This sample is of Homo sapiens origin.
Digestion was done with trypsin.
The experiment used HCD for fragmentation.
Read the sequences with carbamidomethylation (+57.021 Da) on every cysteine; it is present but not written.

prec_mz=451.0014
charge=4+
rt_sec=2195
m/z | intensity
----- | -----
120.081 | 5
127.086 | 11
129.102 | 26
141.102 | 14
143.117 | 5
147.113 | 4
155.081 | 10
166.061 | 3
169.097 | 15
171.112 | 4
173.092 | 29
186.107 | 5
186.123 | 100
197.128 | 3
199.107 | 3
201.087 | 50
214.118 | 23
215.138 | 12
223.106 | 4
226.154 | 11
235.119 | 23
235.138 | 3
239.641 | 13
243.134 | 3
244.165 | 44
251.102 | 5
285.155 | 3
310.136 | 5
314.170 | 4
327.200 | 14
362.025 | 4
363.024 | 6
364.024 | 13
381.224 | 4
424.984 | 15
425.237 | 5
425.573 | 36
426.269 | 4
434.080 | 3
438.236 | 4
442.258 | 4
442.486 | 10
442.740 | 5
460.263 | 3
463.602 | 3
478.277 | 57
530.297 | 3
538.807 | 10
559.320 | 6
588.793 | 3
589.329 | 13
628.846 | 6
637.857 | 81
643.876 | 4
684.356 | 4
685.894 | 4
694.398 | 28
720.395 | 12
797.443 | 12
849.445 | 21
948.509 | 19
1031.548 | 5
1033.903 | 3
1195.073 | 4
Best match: NVAELPTKVEEIPHPK
Estimated probability: 0.99
Modified residues: none
Molecular formula: C81H133N21O25
Theoretical neutral mass: 1799.9781 Da
Precursor mass error: -0.9 ppm
Share of listed intensity explained: 77%
Fragment ions: 147.113: y1+, 244.165: y2+, 381.224: y3+, 478.277: y4+, 239.641: y4++, 720.395: y6+, 849.445: y7+, 948.509: y8+, 538.807: y9++, 589.329: y10++, 637.857: y11++, 425.573: y11+++, 694.398: y12++, 214.118: b2+, 285.155: b3+, 129.102: y1-H2O+, 226.154: y2-H2O+, 460.263: y4-H2O+, 530.297: y9-NH3++, 628.846: y11-H2O++, 186.123: a2+, 143.117: int. VA-CO, 171.112: int. VA, 173.092: int. AE-CO, 199.107: int. PT, 201.087: int. AE, 215.138: int. EL-CO, 235.119: int. PH, 243.134: int. EL, 314.170: int. AEL, 327.200: int. PTK, 426.269: int. PTKV, 684.356: int. PTKVEE